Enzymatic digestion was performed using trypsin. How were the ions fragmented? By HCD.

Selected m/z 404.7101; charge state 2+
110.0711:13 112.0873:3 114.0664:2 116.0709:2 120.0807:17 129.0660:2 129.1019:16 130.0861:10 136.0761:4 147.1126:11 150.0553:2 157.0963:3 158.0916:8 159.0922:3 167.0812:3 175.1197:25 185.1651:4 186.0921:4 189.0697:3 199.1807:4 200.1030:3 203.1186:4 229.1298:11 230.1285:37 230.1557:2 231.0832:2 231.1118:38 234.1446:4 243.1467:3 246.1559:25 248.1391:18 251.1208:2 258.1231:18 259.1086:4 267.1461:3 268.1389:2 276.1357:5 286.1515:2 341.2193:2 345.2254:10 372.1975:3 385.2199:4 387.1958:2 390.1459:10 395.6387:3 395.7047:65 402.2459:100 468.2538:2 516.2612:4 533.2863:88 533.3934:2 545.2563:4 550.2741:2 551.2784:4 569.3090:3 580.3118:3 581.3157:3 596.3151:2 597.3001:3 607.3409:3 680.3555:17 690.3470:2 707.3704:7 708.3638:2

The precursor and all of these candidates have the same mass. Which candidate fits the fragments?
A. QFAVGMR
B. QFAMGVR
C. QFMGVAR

Option C. The b and y ion matches total 5 for A, 5 for B and 8 for C.

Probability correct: 99%
Matched peaks: 112.0873: imm R-NH3; 120.0807: imm F; 129.1019: int. GV-CO; 157.0963: int. GV; 158.0916: y1-NH3; 175.1197: y1; 189.0697: int. MG; 229.1298: y2-NH3; 246.1559: y2; 248.1391: a2; 258.1231: b2-H2O; 259.1086: b2-NH3; 267.1461: y5^2; 276.1357: b2; 345.2254: y3; 385.2199: y4-NH3; 390.1459: b3-NH3; 395.7047: precursor-H2O^2; 402.2459: y4; 516.2612: y5-NH3; 533.2863: y5; 545.2563: b5-H2O; 680.3555: y6